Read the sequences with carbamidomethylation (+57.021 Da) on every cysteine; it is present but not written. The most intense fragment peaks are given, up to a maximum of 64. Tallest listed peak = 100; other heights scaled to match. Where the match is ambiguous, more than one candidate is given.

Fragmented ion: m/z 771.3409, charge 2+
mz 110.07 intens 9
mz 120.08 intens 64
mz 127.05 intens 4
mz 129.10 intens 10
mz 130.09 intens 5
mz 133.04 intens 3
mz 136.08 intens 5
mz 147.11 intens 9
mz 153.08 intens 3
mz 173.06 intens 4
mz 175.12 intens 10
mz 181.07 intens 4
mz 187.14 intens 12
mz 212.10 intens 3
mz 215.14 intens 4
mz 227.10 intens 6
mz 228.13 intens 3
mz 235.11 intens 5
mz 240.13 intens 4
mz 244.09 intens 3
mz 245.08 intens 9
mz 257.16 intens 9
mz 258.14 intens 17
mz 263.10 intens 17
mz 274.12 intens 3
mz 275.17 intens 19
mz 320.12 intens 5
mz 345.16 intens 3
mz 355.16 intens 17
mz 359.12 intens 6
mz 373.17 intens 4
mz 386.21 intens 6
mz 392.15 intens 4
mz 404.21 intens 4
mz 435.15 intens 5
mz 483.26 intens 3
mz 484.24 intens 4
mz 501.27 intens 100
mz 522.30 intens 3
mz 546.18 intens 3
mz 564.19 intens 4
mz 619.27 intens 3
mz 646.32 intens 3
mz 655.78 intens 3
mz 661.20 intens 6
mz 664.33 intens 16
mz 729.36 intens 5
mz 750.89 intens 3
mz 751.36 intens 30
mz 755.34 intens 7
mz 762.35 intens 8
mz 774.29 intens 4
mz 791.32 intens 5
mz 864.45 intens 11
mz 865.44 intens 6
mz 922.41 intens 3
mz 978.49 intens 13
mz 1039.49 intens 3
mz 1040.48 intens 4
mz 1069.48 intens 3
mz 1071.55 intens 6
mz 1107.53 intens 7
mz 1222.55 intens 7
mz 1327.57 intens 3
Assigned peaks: 147.11 y1+, 275.17 y2+, 404.21 y3+, 501.27 y4+, 664.33 y5+, 751.36 y6+, 864.45 y7+, 978.49 y8+, 1107.53 y9+, 1222.55 y10+, 173.06 b2+, 320.12 b3+, 435.15 b4+, 564.19 b5+, 791.32 b7+, 129.10 y1-H2O+, 130.09 y1-NH3+, 257.16 y2-H2O+, 258.14 y2-NH3+, 386.21 y3-H2O+, 483.26 y4-H2O+, 484.24 y4-NH3+, 646.32 y5-H2O+, 546.18 b5-H2O+, 661.20 b6-NH3+, 774.29 b7-NH3+, 227.10 int(PE), 228.13 int(NL), 235.11 int(DF-CO), 244.09 int(EN), 245.08 int(DE), 263.10 int(DF), 355.16 int(PEQ), 359.12 int(DEN), 392.15 int(FDE), 120.08 Imm-F, 136.08 Imm-Y
Candidate peptides:
1. GDFDENLSYPEQK (prob. 99%)
Mods: none
Intensity explained: 78%
Cleavages seen: 11 of 12
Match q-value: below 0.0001
Source protein: Vacuolar protein sorting-associated protein 29 (NEMVEDRAFT_v1g182326, A7RV73)
Observed mass: 1540.667 Da

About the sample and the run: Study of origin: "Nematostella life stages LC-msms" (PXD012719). The sample was obtained from Nematostella vectensis. Protease used: trypsin. The instrument was Q Exactive, and the fragmentation method was HCD.